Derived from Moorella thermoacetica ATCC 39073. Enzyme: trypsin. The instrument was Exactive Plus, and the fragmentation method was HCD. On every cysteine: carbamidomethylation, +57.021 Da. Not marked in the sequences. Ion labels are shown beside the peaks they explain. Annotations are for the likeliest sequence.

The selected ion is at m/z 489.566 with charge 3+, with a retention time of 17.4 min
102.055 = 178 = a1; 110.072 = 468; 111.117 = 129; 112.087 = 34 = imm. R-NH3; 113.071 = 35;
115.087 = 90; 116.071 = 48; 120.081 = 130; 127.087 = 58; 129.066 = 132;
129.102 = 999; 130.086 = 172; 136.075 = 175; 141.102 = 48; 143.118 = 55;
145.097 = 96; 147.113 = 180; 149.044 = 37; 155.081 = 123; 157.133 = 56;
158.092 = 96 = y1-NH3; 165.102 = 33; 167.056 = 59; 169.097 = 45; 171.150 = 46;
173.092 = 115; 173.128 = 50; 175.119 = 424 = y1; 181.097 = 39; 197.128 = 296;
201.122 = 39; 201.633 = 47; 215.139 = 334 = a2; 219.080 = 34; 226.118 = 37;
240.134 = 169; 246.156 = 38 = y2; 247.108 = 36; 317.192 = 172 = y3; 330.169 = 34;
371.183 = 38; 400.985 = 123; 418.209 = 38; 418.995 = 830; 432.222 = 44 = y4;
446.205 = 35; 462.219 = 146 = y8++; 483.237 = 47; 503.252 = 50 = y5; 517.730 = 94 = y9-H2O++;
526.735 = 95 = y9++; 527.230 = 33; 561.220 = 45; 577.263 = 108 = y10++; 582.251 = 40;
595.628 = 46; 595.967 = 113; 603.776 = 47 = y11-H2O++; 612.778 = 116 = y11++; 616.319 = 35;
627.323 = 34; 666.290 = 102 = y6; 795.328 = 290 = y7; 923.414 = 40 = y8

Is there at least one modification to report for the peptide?
Yes, it bears dioxidation on M8.

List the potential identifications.
  EIATEKEM[Dioxidation]ADAAR 0.90

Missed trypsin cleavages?
Total missed: 1 (after K6).

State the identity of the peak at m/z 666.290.
m/z 666.290, ion y6, the last 6 residues (MADAAR), charge 1+.

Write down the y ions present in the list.
y1, y2, y3, y4, y5, y6, y7, y8, y9, y10 and y11.